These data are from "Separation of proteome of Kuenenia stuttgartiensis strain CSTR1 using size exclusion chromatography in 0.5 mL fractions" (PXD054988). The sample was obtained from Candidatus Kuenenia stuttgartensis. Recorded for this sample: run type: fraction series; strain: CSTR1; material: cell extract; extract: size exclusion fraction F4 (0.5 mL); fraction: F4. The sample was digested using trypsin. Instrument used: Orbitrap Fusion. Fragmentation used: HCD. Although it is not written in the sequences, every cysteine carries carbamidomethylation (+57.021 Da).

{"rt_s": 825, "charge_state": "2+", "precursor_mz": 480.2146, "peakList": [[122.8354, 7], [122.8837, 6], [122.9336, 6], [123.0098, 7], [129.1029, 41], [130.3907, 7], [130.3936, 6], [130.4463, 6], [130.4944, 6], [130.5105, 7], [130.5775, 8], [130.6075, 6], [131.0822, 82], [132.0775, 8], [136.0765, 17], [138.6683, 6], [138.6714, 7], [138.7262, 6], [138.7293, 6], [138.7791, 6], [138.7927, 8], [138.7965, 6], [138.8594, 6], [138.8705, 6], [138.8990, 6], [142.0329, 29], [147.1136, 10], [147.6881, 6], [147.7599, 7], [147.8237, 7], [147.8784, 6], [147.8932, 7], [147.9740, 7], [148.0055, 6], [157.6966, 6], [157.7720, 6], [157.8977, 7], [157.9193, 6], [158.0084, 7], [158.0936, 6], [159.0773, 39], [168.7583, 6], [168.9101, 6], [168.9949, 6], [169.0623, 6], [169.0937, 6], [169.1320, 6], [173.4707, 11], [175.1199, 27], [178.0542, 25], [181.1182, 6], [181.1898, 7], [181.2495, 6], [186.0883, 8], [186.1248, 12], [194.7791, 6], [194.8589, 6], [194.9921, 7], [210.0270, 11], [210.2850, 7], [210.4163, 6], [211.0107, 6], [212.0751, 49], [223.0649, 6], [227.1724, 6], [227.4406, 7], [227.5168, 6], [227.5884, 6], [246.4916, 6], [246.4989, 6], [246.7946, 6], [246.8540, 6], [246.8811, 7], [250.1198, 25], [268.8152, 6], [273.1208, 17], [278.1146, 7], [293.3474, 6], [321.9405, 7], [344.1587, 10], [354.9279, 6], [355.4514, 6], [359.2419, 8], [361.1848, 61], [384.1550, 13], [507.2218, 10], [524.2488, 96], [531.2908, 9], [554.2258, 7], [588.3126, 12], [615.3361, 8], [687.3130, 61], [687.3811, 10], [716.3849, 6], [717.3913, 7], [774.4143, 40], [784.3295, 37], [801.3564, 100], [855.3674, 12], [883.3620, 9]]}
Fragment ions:
131.0822	a2
136.0765	imm Y
158.0936	y1-NH3
159.0773	b2
175.1199	y1
186.0883	int(AN)
250.1198	int(NY-CO)
273.1208	b3
278.1146	int(NY)
344.1587	y5 2+
361.1848	y3
384.1550	int(YYG)
507.2218	y4-NH3
524.2488	y4
687.3130	y5
784.3295	y6-NH3
801.3564	y6
855.3674	y7-NH3
First choice: SANYYGER
Est. probability: 0.98
Runners-up: none close
Elemental formula: C41H58N12O15
Calculated monoisotopic mass: 958.4145 Da
Mass error: +0.2 ppm
Intensity explained: 47%
Bonds covered: 5 of 7
Observed mass: 958.415 Da